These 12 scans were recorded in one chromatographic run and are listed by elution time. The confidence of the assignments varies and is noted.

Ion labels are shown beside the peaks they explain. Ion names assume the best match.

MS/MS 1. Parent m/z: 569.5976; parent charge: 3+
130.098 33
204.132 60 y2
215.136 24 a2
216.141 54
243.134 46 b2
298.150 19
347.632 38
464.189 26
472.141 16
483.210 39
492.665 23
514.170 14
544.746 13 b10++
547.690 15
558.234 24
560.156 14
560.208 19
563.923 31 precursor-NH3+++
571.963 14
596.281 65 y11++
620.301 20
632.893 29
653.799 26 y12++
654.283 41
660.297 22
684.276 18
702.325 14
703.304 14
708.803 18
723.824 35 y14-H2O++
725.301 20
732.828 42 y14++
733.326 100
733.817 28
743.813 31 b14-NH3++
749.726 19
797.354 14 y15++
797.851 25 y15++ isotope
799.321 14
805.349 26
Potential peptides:
  LESADKSDQNNTAEGK | 0.90
Modifications: none
Error: -2.6 ppm
Taxon: Homo sapiens
Measured neutral mass: 1705.771 Da

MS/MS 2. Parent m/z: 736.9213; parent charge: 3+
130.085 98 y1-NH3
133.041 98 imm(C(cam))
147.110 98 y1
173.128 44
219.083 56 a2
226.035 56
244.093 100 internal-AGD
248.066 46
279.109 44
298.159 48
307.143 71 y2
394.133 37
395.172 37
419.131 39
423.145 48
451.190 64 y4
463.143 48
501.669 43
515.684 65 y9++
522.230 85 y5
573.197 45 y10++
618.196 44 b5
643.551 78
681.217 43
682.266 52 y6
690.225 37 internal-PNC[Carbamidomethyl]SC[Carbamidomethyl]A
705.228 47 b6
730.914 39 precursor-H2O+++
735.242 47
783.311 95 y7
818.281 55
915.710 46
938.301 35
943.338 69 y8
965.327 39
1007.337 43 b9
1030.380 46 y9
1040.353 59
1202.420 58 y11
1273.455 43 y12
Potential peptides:
  MDPNC[Carbamidomethyl]SC[Carbamidomethyl]AAGDSC[Carbamidomethyl]TC[Carbamidomethyl]AGSC[Carbamidomethyl]K | 0.99
Modifications: carbamidomethylation on C5, carbamidomethylation on C7, carbamidomethylation on C13, carbamidomethylation on C15 and carbamidomethylation on C19
Error: -2.2 ppm
Taxon: Homo sapiens
Measured neutral mass: 2207.742 Da

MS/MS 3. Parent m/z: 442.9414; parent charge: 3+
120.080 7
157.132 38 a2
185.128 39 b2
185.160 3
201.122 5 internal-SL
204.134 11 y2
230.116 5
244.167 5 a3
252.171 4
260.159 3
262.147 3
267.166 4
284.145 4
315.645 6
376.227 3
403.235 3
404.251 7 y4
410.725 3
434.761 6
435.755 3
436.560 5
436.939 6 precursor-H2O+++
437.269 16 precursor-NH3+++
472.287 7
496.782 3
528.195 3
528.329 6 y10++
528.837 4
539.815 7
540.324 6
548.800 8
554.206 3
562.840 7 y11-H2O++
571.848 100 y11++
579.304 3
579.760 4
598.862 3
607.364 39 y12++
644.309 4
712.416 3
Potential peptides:
  IASLSRPVVSLGK | 0.90
Modifications: none
Error: -0.5 ppm
Taxon: Homo sapiens
Measured neutral mass: 1325.802 Da

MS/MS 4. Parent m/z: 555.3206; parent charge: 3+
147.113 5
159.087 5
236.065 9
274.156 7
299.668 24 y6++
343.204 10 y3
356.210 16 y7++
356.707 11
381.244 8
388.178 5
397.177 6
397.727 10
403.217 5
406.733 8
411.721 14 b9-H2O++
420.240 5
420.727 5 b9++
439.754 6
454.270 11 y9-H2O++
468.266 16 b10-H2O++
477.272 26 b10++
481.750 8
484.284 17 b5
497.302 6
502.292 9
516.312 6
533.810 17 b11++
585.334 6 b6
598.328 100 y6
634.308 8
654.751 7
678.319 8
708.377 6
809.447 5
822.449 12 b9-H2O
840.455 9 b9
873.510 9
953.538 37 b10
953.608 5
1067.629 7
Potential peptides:
  KGQGLTGPTLLPGTPAR | 0.90
Modifications: none
Error: -1.0 ppm
Taxon: Homo sapiens
Measured neutral mass: 1662.940 Da

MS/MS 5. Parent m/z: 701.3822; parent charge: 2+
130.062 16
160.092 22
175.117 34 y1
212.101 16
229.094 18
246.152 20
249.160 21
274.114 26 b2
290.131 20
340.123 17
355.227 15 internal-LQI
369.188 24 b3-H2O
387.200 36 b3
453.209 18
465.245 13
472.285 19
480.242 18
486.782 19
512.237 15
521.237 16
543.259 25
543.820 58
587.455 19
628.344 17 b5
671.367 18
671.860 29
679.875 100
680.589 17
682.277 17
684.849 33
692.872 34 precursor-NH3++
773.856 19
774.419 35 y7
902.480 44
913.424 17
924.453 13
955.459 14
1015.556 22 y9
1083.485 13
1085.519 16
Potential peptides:
  SWLQIGIVSWGR | 0.80
  SWLIQGIVSWGR | 0.10
Measured neutral mass: 1400.750 Da

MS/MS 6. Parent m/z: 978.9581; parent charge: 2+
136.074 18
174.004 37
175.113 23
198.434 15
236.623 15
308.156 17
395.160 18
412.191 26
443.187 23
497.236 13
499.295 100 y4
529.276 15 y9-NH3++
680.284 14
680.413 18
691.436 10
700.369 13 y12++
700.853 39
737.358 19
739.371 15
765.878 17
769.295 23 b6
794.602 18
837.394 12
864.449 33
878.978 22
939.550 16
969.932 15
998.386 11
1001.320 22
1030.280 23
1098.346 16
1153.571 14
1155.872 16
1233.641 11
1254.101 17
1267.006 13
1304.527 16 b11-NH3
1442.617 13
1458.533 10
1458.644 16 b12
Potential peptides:
  [Gln->pyro-Glu]-QWMENPNNNPIHPNLR | 0.60
Measured neutral mass: 1955.902 Da

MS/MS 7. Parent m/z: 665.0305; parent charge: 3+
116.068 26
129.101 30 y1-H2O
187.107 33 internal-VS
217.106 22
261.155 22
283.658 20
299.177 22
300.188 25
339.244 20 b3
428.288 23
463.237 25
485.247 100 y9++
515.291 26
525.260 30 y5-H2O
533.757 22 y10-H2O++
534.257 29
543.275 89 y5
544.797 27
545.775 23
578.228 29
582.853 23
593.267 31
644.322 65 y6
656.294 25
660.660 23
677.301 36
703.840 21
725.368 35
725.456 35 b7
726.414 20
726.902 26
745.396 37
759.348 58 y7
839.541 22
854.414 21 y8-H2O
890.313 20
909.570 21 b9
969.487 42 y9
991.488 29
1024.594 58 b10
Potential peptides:
  KIPIVSSLADPLDTPPDSK | 0.90
Modifications: none
Error: -4.1 ppm
Measured neutral mass: 1992.070 Da

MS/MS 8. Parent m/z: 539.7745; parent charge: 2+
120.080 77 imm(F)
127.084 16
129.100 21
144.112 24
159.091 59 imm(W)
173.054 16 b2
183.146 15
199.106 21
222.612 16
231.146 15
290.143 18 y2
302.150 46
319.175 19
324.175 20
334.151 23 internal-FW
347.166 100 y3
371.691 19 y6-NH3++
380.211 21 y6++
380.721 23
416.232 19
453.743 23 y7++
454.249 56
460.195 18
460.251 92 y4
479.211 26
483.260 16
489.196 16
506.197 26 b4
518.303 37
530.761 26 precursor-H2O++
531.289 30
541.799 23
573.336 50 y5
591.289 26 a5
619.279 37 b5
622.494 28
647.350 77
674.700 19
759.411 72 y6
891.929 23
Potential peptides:
  GDFWLLGDR | 0.90
Modifications: none
Error: +9.4 ppm
Measured neutral mass: 1077.534 Da

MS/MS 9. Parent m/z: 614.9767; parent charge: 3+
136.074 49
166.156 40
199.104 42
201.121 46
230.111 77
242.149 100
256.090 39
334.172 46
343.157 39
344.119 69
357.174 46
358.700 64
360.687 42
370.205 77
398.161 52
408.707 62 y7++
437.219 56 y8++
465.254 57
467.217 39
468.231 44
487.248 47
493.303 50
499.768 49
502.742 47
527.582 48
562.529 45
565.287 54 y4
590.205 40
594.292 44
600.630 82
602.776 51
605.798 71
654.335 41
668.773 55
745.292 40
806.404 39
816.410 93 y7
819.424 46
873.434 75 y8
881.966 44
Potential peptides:
  [Acetyl]-TTQQIDLQGPGPWGFR | 0.60
Measured neutral mass: 1841.908 Da

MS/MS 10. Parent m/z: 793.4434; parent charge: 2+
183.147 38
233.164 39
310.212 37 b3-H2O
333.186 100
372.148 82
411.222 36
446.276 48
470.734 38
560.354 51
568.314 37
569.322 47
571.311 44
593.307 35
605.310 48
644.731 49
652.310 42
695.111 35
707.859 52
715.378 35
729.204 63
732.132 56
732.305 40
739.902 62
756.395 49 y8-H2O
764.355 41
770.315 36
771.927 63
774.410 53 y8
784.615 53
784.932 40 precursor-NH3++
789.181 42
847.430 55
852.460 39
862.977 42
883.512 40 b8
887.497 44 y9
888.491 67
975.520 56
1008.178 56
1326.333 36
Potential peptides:
  LTLEELLAVEAGATR | 0.60
Measured neutral mass: 1584.872 Da

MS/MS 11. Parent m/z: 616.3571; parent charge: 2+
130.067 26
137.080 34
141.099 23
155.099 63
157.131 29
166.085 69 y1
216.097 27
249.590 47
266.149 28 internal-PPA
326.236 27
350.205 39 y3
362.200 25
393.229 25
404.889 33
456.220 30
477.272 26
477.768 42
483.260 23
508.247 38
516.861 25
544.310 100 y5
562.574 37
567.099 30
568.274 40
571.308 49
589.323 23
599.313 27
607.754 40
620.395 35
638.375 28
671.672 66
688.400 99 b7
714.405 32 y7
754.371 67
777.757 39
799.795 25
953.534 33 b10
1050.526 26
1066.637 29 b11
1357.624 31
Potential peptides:
  LLFGSGLPPALF | 0.90
Modifications: none
Error: -1.3 ppm
Taxon: Homo sapiens
Measured neutral mass: 1230.700 Da

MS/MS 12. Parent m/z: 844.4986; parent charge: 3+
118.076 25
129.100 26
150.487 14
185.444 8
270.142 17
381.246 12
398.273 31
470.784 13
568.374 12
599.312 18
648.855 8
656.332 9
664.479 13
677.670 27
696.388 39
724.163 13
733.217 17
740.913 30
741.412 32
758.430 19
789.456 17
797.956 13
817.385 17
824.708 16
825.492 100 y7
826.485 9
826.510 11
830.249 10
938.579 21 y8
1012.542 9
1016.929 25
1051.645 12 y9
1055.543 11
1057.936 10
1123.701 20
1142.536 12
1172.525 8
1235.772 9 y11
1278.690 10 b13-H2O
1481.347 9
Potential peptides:
  VLNVNTMGPIGVTLALLPLLQQAR | 0.60
Measured neutral mass: 2530.474 Da

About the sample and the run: The sample derives from Homo sapiens. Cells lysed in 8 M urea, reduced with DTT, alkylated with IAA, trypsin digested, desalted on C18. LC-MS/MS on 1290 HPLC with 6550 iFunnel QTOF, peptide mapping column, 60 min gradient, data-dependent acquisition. Sample conditions: strain: HepaRG; material: differentiated HepaRG cells. The enzyme used for digestion was trypsin. Which instrument? 6550 iFunnel Q-TOF LC/MS.